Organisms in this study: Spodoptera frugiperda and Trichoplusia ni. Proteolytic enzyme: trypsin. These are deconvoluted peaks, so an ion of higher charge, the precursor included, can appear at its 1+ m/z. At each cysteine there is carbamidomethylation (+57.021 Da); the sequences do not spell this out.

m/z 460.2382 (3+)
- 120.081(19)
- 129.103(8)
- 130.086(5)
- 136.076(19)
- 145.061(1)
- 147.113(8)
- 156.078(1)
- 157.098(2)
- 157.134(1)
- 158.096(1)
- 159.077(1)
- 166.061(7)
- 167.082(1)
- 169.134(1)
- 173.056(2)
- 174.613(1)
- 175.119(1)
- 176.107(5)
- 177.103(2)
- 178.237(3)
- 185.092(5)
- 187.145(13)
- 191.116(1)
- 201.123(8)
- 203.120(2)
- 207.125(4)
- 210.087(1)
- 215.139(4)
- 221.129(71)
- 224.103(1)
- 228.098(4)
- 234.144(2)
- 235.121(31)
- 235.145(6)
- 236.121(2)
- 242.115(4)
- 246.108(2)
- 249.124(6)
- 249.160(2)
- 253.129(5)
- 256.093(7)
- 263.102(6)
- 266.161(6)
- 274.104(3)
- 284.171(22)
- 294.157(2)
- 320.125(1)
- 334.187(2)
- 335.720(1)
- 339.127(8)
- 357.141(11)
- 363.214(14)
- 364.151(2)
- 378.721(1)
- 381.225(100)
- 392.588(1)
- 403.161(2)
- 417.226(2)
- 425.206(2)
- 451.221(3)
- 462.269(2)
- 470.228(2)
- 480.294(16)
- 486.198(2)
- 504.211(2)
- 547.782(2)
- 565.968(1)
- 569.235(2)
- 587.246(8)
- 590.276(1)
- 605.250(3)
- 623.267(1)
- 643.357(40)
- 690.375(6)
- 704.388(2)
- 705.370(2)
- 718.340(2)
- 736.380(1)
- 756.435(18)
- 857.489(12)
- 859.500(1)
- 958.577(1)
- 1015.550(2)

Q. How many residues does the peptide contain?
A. Its length is 12 residues.

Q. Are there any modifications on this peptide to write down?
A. The answer is no.

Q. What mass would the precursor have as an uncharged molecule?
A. First m/z − 1.00728, then × 3: 1377.693 Da.

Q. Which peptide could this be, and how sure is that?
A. TFDGTTLYVPHK [almost certain, 99%]

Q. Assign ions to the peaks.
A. 381.225 = y3, 221.129 = a2, 643.357 = y5, 235.121 = int(PH), 284.171 = y2, 136.076 = immonium Y, 120.081 = immonium F, 756.435 = y6, 480.294 = y4, 363.214 = y3-H2O, 187.145 = int(TL-CO), 857.489 = y7, 129.103 = y1-H2O, 147.113 = y1, 256.093 = int(DGT-H2O), 266.161 = y2-H2O, 263.102 = int(FD), 249.124 = b2, 130.086 = y1-NH3, 207.125 = int(PH-CO), 215.139 = int(TL), 274.104 = int(DGT), 364.151 = b3, 173.056 = int(DG), 334.187 = int(VPH), 718.340 = b7-H2O, 504.211 = b5-H2O, 1015.550 = y9, 403.161 = b4-H2O, 378.721 = y6(2+), 623.267 = b6, 159.077 = int(GT), 320.125 = int(FDG), 145.061 = int(DG-CO), 191.116 = y3(2+)

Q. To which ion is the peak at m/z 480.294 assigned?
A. Peak m/z 480.294 -> y4: the last 4 residues (VPHK), charge 1+.

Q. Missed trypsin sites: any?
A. None were missed.